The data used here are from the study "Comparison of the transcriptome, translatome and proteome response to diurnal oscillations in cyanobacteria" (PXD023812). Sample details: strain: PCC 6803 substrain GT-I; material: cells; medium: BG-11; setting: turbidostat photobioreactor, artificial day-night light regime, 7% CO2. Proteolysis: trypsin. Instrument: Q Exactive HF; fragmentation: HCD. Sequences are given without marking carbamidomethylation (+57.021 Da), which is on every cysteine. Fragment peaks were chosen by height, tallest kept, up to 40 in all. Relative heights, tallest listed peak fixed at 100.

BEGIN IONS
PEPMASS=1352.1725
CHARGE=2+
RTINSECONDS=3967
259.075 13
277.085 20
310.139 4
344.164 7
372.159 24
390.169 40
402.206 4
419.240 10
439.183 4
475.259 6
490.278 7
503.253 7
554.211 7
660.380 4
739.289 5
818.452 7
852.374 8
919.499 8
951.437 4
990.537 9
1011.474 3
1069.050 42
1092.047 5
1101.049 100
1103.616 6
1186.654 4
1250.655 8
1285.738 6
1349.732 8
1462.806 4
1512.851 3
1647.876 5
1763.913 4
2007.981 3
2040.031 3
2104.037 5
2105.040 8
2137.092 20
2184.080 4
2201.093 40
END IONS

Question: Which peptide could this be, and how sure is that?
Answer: {"EM[Oxidation]LLPPDEDANIVM[Oxidation]LATGTGIAPFR": 0.99}

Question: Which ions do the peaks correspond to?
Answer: 259.075 (b2-H2O); 277.085 (b2); 310.139 (PPD internal); 372.159 (b3-H2O); 390.169 (b3); 419.240 (y3); 439.183 (PPDE internal); 475.259 (a4); 490.278 (y4); 503.253 (b4); 554.211 (PPDED internal); 660.380 (y6); 818.452 (y8); 919.499 (y9); 990.537 (y10); 1069.050 (y21-CH4SO++); 1092.047 (y21-H2O++); 1101.049 (y21++); 1103.616 (y11); 1186.654 (y12-CH4SO); 1250.655 (y12); 1349.732 (y13); 1462.806 (y14); 1512.851 (y15-CH4SO); 1647.876 (y16); 2040.031 (y20-CH4SO); 2104.037 (y20); 2105.040 (y20 isotope); 2137.092 (y21-CH4SO); 2184.080 (y21-NH3); 2201.093 (y21)

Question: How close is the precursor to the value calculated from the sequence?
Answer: The calculated value is m/z 1352.1720, and the resulting error is +0.3 ppm.

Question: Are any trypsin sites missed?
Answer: The peptide contains none.